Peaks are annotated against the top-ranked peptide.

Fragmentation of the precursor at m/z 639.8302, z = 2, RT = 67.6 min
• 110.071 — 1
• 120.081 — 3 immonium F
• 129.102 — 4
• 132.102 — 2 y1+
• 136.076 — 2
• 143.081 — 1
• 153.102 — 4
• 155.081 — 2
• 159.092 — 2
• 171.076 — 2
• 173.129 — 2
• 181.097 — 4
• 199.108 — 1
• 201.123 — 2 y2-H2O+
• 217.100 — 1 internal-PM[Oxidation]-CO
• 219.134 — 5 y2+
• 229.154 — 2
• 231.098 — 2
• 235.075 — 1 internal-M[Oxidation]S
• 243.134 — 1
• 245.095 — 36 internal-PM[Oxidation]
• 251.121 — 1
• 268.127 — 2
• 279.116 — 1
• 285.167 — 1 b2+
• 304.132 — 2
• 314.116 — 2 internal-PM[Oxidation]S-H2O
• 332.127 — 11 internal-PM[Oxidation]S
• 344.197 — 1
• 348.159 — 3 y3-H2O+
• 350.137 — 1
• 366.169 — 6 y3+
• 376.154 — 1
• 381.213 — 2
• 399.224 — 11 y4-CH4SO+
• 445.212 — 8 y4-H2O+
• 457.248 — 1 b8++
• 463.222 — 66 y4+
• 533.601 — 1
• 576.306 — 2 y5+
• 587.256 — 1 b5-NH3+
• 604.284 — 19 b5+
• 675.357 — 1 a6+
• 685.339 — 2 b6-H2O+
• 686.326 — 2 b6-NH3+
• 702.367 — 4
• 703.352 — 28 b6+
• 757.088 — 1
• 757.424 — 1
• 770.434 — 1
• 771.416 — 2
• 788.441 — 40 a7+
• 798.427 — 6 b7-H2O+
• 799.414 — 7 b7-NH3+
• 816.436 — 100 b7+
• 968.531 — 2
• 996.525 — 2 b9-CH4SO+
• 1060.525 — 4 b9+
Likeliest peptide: QRFGDVIPM[Oxidation]SL (confident, 99%)
Mods: oxidation on M9
Precursor mass error: +1.6 ppm
Share of listed intensity explained: 88%
Bond coverage: 7 of 10
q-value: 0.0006
Stretches of unproven order: Q1-R2, F3-D5

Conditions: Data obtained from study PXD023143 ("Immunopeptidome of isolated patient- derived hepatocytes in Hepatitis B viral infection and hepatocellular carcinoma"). Source species: Homo sapiens. A protease was not used on the sample before the peptides were measured. MS/MS on Orbitrap Fusion Lumos, fragmentation by HCD.